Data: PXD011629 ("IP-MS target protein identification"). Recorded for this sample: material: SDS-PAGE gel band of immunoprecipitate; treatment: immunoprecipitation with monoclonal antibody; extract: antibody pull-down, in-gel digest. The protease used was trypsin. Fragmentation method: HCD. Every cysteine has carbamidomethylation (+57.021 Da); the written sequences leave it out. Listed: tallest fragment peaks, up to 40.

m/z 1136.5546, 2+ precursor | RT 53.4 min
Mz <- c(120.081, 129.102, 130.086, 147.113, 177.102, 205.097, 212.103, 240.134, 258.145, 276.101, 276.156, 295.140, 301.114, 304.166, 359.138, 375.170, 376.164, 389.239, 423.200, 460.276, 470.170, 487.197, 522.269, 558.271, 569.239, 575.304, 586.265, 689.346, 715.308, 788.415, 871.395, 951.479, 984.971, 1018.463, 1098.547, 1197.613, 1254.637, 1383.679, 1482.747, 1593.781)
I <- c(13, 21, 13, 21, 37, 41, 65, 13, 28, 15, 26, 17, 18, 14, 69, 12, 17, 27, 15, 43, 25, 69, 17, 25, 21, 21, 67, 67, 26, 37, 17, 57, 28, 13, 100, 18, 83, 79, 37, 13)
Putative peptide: GFVPNM(ox)QVEGVFYVNDALEK (99%)
Modified residues: oxidation on M6
Error: +2.8 ppm
Bonds covered: 15 of 19
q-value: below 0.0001
Source protein: RNA-splicing ligase RtcB homolog (RTCB, Q9Y3I0)
Residues: 25-44
Protein's organism: Homo sapiens
Residues the ladder does not order: G1-F2, P4-Q7
Fragment annotation: 120.081: imm F; 129.102: y1-H2O; 130.086: y1-NH3; 147.113: y1; 177.102: a2; 205.097: b2; 212.103: int PN; 258.145: y2-H2O; 276.101: int M(ox)Q; 276.156: y2; 301.114: int NDA; 304.166: b3; 359.138: int PNM(ox); 375.170: int M(ox)QV; 389.239: y3; 460.276: y4; 487.197: int PNM(ox)Q; 575.304: y5; 586.265: int PNM(ox)QV; 689.346: y6; 715.308: int PNM(ox)QVE; 788.415: y7; 951.479: y8; 984.971: y17^2+; 1018.463: b9; 1098.547: y9; 1197.613: y10; 1254.637: y11; 1383.679: y12; 1482.747: y13; 1593.781: y14-NH3